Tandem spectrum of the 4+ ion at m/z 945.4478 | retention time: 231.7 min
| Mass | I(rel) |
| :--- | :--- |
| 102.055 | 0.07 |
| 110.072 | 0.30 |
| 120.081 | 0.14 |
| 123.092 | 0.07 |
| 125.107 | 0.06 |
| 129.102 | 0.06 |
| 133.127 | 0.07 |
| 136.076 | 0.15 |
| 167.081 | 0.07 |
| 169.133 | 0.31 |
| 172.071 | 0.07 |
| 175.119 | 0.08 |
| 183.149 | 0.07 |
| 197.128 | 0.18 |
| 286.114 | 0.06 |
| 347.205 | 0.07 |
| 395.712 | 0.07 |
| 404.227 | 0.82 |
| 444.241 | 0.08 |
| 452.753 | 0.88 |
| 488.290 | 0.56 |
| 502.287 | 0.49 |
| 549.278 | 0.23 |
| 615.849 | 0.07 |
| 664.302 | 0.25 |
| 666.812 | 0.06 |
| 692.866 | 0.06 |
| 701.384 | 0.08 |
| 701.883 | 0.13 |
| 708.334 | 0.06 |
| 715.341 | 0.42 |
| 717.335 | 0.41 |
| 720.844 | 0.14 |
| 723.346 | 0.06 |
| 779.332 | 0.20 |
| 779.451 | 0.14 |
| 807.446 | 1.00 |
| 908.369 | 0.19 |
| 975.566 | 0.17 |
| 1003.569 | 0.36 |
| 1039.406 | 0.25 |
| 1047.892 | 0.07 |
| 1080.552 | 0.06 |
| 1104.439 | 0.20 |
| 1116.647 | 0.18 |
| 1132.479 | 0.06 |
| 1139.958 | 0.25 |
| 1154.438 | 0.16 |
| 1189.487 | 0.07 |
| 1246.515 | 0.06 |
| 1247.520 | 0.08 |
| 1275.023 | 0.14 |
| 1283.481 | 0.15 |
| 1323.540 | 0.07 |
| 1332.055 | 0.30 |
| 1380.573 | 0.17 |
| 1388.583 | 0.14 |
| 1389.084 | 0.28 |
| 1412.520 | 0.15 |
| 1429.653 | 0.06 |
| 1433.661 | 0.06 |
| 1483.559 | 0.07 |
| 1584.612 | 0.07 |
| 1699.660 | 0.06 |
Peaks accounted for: y1 175.119 | y4 549.278 | y5 664.302 | y6 779.332 | y7 908.369 | y8 1039.406 | y9 1154.438 | y10 1283.481 | y11 1412.520 | y12 1483.559 | y13 1584.612 | y18^2 1047.892 | y19^2 1104.439 | y20^2 1139.958 | y21^2 1189.487 | y22^2 1246.515 | y23^2 1275.023 | y24^2 1332.055 | y25^2 1388.583 | b6^2 347.205 | b7 807.446 | b7^2 404.227 | b8^2 452.753 | b9 1003.569 | b9^2 502.287 | b10 1116.647 | b11^2 615.849 | b13^2 701.384 | y24-NH3^2 1323.540 | b7-NH3^2 395.712 | b8-NH3^2 444.241 | b13-NH3^2 692.866 | a7 779.451 | a9 975.566 | internal-PV-CO 169.133 | internal-NG 172.071 | internal-PV 197.128 | internal-NGN 286.114 | imm. E 102.055 | imm. H 110.072 | b13^2+i 701.883 | y25^2+i 1389.084
Shortlist:
1) PPRITQNPVINGNVALSDGHNTAEEDMEDDTSWR 0.99
Mods: none
Elemental formula: C157H244N48O59S
Monoisotopic mass: 3777.7289 Da
Precursor mass error: +8.8 ppm
Explained intensity: 75%
Bond coverage: 22 of 33
Source protein: Ubiquitin carboxyl-terminal hydrolase 7 (USP7, Q93009)
Species: Homo sapiens
Order taken from the database: P1-Q6, S17-N21, T31-W33

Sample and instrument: organism=Homo sapiens. The study asks how miR-625-3p causes oxaliplatin resistance in colorectal cancer cells. HCT116 cells with doxycycline-inducible miR-625-3p or control shRNA were treated or not with 16 µM oxaliplatin. They were compared by triple-SILAC proteome and phosphoproteome profiling in two parallel experiments of three labelled conditions, each done in triplicate. Experimental condition: strain: HCT116; material: cells; medium: SILAC RPMI 1640 with dialysed fetal bovine serum; extract: TiO2 phosphopeptide enrichment; method: triple SILAC, Q Exactive DDA Top10 phosphoproteome. MS/MS fragmentation: HCD.